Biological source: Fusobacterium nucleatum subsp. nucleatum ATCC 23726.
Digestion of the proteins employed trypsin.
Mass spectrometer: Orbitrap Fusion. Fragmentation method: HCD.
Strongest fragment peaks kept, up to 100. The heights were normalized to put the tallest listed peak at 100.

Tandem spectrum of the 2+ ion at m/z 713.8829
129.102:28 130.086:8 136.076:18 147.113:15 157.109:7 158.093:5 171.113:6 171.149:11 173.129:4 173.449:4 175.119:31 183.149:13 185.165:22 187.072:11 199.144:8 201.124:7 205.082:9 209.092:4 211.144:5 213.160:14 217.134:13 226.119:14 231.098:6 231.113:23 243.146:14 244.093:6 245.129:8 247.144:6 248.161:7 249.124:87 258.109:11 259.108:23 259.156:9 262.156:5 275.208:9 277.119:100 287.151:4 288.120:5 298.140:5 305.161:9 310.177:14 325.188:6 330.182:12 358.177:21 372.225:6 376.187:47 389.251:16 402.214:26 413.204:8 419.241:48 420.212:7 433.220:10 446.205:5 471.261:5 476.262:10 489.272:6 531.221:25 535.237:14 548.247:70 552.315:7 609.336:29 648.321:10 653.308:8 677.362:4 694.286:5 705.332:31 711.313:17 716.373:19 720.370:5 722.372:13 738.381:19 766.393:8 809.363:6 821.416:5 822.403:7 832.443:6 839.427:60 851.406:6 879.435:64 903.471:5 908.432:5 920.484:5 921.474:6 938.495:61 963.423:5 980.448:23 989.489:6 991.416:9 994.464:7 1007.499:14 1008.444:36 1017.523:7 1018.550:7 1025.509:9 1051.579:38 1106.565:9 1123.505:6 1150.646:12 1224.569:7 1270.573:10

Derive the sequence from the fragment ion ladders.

Since the precursor at m/z 713.8829 has charge 2+, its neutral mass is 1425.751 Da.

Start at 19.018 (water plus a proton) and follow the y series from the C-terminus:
y1 147.113: +128.095 = K
y2 275.208: +128.095 = K
y3 389.251: +114.043 = N
y4 552.315: +163.064 = Y
y5 609.336: +57.021 = G
y6 738.381: +129.045 = E
y7 839.427: +101.046 = T
y8 938.495: +99.068 = V
y9 1051.579: +113.084 = L/I
y10 1150.646: +99.067 = V
Difference between MH+ and the last y ion: 276.11 = a gap that could be E + F

Starting from a proton (1.007), the b series reads from the N-terminus:
b2 277.119: +276.112 = a gap that could be E + F
b3 376.187: +99.068 = V
b4 489.272: +113.085 = L/I

What the steps support is [276.112 Da]VLVTEGYNKK; they leave the rest open. L = Leu or Ile.

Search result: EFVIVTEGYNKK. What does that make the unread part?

EF weighs 276.111, for the gap of 276.112.
Calculated mass 1425.750 Da; observed 1425.751 Da.

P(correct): 0.99
Peak identities:
mz,ion
147.113,y1
275.208,y2
389.251,y3
552.315,y4
609.336,y5
738.381,y6
839.427,y7
938.495,y8
1051.579,y9
1150.646,y10
277.119,b2
376.187,b3
489.272,b4
129.102,y1-H2O
130.086,y1-NH3
372.225,y3-NH3
720.370,y6-H2O
821.416,y7-H2O
822.403,y7-NH3
920.484,y8-H2O
921.474,y8-NH3
259.108,b2-H2O
358.177,b3-H2O
471.261,b4-H2O
249.124,a2
288.120,int. TEG
136.076,imm Y